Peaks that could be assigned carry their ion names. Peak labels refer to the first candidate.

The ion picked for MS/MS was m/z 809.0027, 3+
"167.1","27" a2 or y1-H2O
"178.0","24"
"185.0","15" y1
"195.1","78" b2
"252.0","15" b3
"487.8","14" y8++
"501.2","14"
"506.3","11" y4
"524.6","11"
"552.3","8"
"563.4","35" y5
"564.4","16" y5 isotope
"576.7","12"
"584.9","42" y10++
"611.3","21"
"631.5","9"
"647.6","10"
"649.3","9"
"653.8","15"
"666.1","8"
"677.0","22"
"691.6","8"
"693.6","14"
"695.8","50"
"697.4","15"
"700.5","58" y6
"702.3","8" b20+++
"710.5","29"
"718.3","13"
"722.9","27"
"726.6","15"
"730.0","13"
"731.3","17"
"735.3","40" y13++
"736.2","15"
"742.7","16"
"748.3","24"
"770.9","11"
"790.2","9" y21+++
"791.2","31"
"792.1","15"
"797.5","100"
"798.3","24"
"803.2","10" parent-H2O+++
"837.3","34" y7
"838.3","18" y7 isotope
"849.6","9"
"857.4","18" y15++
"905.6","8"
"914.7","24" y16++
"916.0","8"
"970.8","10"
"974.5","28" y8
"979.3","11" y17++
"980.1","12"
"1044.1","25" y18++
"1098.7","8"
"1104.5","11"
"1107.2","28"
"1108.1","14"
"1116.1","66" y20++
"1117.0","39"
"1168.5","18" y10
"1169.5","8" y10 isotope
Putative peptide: GHGSEEDEDVSDGHHHHGPSHR[Label:13C(6)15N(4)], probability 99%
PTMs: a heavy SILAC label on R22; Precursor mass error: +0.5 ppm; Bond coverage: 16 of 21; From protein: Sarcoplasmic reticulum histidine-rich calcium-binding protein (HRC, P23327); Species: Homo sapiens; Observed mass: 2423.986 Da; Residues whose order the peaks leave open: E8-D9, V10-D12, G13-H14, P19-S20

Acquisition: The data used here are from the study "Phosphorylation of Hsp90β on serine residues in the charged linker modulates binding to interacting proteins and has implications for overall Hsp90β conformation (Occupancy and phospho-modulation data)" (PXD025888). The sample was prepared from Homo sapiens. Instrument of acquisition: Orbitrap Fusion. Fragment masses are of low resolution, good to about 0.5 m/z.